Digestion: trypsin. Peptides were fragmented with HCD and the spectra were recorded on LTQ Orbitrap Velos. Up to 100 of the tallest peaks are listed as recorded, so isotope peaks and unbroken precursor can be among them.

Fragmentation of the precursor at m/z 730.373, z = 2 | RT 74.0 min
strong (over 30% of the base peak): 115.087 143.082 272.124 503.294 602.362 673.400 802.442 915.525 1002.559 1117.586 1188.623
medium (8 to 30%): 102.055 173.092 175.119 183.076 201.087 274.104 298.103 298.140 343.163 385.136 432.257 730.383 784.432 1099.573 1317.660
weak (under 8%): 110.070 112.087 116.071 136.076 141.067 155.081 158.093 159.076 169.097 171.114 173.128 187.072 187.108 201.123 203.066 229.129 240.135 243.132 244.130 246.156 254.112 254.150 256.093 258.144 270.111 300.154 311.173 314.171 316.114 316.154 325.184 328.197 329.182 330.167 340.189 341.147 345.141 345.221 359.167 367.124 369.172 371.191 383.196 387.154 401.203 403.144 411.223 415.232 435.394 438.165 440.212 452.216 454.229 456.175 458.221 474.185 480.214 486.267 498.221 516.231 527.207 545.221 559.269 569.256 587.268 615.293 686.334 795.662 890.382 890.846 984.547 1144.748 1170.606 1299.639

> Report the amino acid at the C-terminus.
Arginine, symbol R.

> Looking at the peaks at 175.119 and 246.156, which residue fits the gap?
The match is alanine (A): gap 71.037, residue mass 71.037.

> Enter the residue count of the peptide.
Its length is 15 residues.

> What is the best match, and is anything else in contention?
AAEADSLEAVASVAR
Confidence in the match: 0.99

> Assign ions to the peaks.
m/z 102.055: imm. E
m/z 112.087: imm. R-NH3
m/z 115.087: a2
m/z 141.067: AS-H2O internal
m/z 143.082: b2
m/z 158.093: y1-NH3
m/z 159.076: AS internal
m/z 169.097: SV-H2O internal
m/z 171.114: AV internal
m/z 173.092: AE-CO internal
m/z 173.128: SL-CO internal
m/z 175.119: y1
m/z 183.076: AE-H2O internal
m/z 187.072: AD internal
m/z 187.108: SV internal
m/z 201.087: AE internal
m/z 201.123: SL internal
m/z 203.066: DS internal
m/z 229.129: y2-NH3
m/z 240.135: VAS-H2O internal
m/z 243.132: LE internal
m/z 244.130: a3
m/z 246.156: y2
m/z 254.112: b3-H2O
m/z 256.093: ADS-H2O internal
m/z 258.144: VAS internal
m/z 272.124: b3
m/z 274.104: ADS internal
m/z 298.103: EAD-H2O internal
m/z 300.154: EAV internal
m/z 314.171: LEA internal
m/z 316.114: EAD internal
m/z 328.197: y3-NH3
m/z 329.182: AVAS internal
m/z 330.167: SLE internal
m/z 343.163: b4
m/z 345.221: y3
m/z 371.191: EAVA internal
m/z 387.154: AEAD internal
m/z 401.203: SLEA internal
m/z 403.144: EADS internal
m/z 415.232: y4-NH3
m/z 432.257: y4
m/z 486.267: y5-NH3
m/z 503.294: y5
m/z 527.207: b6-H2O
m/z 545.221: b6
m/z 602.362: y6
m/z 673.400: y7
m/z 784.432: y8-H2O
m/z 802.442: y8
m/z 915.525: y9
m/z 984.547: y10-H2O
m/z 1002.559: y10
m/z 1099.573: y11-H2O
m/z 1117.586: y11
m/z 1170.606: y12-H2O
m/z 1188.623: y12
m/z 1317.660: y13

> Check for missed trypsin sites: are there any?
Zero.